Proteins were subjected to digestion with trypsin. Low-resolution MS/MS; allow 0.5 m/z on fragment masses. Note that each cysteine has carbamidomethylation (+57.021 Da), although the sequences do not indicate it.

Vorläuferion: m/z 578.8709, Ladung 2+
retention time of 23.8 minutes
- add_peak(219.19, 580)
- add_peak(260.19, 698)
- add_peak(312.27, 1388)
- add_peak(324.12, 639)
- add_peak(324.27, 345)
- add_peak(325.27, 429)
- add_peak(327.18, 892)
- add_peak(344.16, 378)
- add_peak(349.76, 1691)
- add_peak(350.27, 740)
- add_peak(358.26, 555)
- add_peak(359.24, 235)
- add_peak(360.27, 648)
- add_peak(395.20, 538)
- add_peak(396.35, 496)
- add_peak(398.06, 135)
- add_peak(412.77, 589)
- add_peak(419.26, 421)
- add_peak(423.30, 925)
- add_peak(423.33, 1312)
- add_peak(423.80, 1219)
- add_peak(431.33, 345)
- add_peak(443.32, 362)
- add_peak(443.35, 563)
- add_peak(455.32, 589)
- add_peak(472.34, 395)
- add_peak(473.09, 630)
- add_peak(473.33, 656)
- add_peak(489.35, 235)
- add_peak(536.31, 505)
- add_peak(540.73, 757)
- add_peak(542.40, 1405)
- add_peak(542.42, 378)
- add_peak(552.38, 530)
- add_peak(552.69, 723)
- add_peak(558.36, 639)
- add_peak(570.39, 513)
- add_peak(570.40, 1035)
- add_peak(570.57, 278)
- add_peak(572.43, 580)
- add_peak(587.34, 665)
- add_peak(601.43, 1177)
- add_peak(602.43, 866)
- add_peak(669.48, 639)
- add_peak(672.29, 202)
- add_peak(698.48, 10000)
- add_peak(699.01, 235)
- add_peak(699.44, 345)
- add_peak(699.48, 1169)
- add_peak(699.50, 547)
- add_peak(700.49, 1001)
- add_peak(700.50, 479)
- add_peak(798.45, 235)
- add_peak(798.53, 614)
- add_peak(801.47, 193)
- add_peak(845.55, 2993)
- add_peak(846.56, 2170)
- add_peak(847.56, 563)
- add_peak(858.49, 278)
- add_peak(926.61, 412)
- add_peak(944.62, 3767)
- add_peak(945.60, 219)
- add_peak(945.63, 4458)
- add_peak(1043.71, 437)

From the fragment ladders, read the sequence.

For the precursor at m/z 578.8709 in charge state 2+, the neutral mass is 1155.727 Da.

Take water plus a proton (19.018) as the start and read the y series from the C-terminus:
y? 601.43: +582.41 = a gap of unknown composition
y? 698.48: +97.05 = P
y? 845.55: +147.07 = F
y? 944.62: +99.07 = V
y? 1043.71: +99.09 = V
Subtract the last y ion from the whole peptide (MH+): 113.02 = L/I

In the b series, reading runs from the N-terminus and begins at a proton (1.007):
b? 312.27: +311.26 = a gap of unknown composition
b? 669.48: +357.21 = a gap of unknown composition
From the final b ion to the full peptide (MH+, water subtracted): 469.24 = a gap of unknown composition

Across the two ladders, b 669.48 to the complement of y 601.43: 113.17 = L/I

The steps fix LVVFPL[469.24], where a mass stands for residues that they leave open. I and L are not distinguished.

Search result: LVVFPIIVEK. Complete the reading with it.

469.24: IVEK, 469.290 by calculation
Peptide mass: 1155.727 Da (calculated).

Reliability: very strong, 99%
Fragment ions:
- b(3), 312.27
- y(6)^2, 349.76
- y(3)-NH3, 358.26
- y(7)^2, 423.33
- a(4), 431.33
- y(5), 601.43
- b(6), 669.48
- y(6), 698.48
- y(7), 845.55
- y(8)-H2O, 926.61
- y(8), 944.62
- y(8)+i, 945.60
- y(9), 1043.71